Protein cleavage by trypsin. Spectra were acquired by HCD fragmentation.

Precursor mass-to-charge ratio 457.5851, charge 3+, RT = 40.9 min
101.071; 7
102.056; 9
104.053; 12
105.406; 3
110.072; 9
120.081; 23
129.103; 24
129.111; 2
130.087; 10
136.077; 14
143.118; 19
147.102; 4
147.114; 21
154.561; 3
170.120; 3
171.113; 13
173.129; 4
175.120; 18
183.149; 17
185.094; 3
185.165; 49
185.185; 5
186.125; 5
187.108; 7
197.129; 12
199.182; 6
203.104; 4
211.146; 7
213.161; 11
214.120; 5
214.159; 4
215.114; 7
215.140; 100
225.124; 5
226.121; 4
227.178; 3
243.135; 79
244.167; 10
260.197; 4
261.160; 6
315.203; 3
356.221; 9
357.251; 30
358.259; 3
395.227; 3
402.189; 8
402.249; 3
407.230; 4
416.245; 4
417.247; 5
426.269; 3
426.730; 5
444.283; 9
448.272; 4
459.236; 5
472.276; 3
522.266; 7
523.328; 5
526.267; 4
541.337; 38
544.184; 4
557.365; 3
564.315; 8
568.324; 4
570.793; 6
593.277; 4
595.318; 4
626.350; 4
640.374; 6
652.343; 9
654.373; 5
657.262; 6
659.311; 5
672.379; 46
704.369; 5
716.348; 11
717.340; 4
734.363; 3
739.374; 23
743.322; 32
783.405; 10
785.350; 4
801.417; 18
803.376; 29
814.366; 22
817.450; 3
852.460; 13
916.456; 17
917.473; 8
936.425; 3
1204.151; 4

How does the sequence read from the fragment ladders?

The neutral mass of the precursor (m/z 457.5851, 3+) is 1369.733 Da.

Here is the y series, read from the C-terminus and starting from water plus a proton (19.018):
y1 147.114: +128.096 = K
y2 260.197: +113.083 = L/I
y3 407.230: +147.033 = M(+15.99)
y4 522.266: +115.036 = D
y5 659.311: +137.045 = H
y6 716.348: +57.037 = G
y7 803.376: +87.028 = S
y8 916.456: +113.080 = L/I
How far from the last y ion to MH+? 454.28 = a gap that this step does not resolve

Putting the steps together: (454.28 Da)LSGHDM[Oxidation]LK. This is not a full sequence. Mass does not tell L from I, so L stands for either.

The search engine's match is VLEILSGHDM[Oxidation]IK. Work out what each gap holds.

The gap of 454.28 is VLEI, calculated 454.279.
Peptide mass: 1369.728 Da (calculated).

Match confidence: 99%
Fragment assignments: y1 = 147.114, y2 = 260.197, y3 = 407.230, y4 = 522.266, y5 = 659.311, y6 = 716.348, y7 = 803.376, y7++ = 402.189, y8 = 916.456, b2 = 213.161, y1-H2O = 129.103, y1-NH3 = 130.087, y5-CH4SO = 595.318, y6-CH4SO = 652.343, y7-CH4SO = 739.374, y7-H2O = 785.350, y8-CH4SO = 852.460, y10-H2O++ = 570.793, b8-H2O++ = 416.245, a2 = 185.165, internal LEI = 356.221, imm. E = 102.056, imm. M = 104.053, imm. H = 110.072
Likely interfering peptide: LEMPSPLK, charge 2, m/z 457.76; its peaks: b2 = 243.135, y3 = 357.251, y4 = 444.283, y5 = 541.337, y6 = 672.379, y7 = 801.417